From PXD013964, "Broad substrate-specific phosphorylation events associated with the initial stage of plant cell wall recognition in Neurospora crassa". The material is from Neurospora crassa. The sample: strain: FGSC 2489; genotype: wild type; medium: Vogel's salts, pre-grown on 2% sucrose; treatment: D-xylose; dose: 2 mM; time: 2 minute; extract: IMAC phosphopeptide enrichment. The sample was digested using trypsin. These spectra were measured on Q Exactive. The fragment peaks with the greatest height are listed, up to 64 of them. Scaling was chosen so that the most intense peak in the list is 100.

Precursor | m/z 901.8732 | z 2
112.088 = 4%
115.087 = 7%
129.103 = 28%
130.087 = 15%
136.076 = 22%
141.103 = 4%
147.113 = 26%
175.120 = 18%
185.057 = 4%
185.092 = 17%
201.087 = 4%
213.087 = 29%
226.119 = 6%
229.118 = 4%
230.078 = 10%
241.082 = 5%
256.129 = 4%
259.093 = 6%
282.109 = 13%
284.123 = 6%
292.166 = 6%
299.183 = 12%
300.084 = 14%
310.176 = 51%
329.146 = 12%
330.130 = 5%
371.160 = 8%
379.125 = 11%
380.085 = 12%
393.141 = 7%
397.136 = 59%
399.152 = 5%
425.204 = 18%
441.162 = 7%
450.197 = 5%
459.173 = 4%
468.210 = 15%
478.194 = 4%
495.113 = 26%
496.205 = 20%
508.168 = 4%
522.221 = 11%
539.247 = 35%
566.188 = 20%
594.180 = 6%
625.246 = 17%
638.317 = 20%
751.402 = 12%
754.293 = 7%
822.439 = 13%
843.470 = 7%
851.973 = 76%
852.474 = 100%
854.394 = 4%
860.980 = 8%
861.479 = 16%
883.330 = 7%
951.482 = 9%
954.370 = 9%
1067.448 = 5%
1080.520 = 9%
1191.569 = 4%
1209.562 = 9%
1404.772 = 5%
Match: PDS(ph)DVEEEALVNDYK
ID confidence: 99%
PTMs: phosphorylation on S3 | Mass error: +1.3 ppm | Intensity explained: 62% | Protein's organism: Neurospora crassa | Residues the ladder does not order: P1-D2
Fragment annotation:
112.088 = 4% ?
115.087 = 7% ?
129.103 = 28% y1-H2O
130.087 = 15% y1-NH3
136.076 = 22% imm. Y
141.103 = 4% ?
147.113 = 26% y1
175.120 = 18% ?
185.057 = 4% ?
185.092 = 17% a2
201.087 = 4% internal EA
213.087 = 29% b2
226.119 = 6% ?
229.118 = 4% internal VE
230.078 = 10% internal ND
241.082 = 5% internal EE-H2O
256.129 = 4% ?
259.093 = 6% internal EE
282.109 = 13% b3-H3PO4
284.123 = 6% ?
292.166 = 6% y2-H2O
299.183 = 12% ?
300.084 = 14% ?
310.176 = 51% y2
329.146 = 12% internal VND
330.130 = 5% internal EEA
371.160 = 8% ?
379.125 = 11% ?
380.085 = 12% b3
393.141 = 7% internal NDY
397.136 = 59% b4-H3PO4
399.152 = 5% ?
425.204 = 18% y3
441.162 = 7% ?
450.197 = 5% ?
459.173 = 4% internal EEEA
468.210 = 15% ?
478.194 = 4% ?
495.113 = 26% b4
496.205 = 20% b5-H3PO4
508.168 = 4% ?
522.221 = 11% y4-NH3
539.247 = 35% y4
566.188 = 20% a5
594.180 = 6% b5
625.246 = 17% b6-H3PO4
638.317 = 20% y5
751.402 = 12% y6
754.293 = 7% b7-H3PO4
822.439 = 13% y7
843.470 = 7% ?
851.973 = 76% ?
852.474 = 100% ?
854.394 = 4% ?
860.980 = 8% ?
861.479 = 16% ?
883.330 = 7% b8-H3PO4
951.482 = 9% y8
954.370 = 9% b9-H3PO4
1067.448 = 5% b10-H3PO4
1080.520 = 9% y9
1191.569 = 4% y10-H2O
1209.562 = 9% y10
1404.772 = 5% ?